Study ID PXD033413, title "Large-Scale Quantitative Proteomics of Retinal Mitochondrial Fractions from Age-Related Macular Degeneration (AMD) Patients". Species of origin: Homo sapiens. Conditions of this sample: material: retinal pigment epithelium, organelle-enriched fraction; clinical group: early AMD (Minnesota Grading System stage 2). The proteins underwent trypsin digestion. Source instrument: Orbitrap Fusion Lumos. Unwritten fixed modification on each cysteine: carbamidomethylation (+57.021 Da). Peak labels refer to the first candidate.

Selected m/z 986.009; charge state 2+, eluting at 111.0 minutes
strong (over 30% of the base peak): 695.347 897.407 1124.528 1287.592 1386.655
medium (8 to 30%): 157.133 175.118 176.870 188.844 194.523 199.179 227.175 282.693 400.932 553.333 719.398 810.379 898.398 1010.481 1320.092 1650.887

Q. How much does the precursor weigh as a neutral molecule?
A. Taking the proton mass 1.00728 off the m/z and then multiplying by 2 gives 1970.003 Da.

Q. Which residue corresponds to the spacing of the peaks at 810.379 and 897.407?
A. The step is 87.028; serine (S) has residue mass 87.032 and matches it.

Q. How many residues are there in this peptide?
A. 18 residues long.

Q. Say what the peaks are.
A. y1 (175.118) | y6 (695.347) | y7 (810.379) | y8 (897.407) | y9 (1010.481) | y10 (1124.528) | y11 (1287.592) | y12 (1386.655) | b2 (227.175) | a2 (199.179)

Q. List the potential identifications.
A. ILASSLVYNISDGQFTSR, almost certain, 99%

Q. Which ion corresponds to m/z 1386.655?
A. That peak, m/z 1386.655, is y12: the last 12 residues (VYNISDGQFTSR), charge 1+.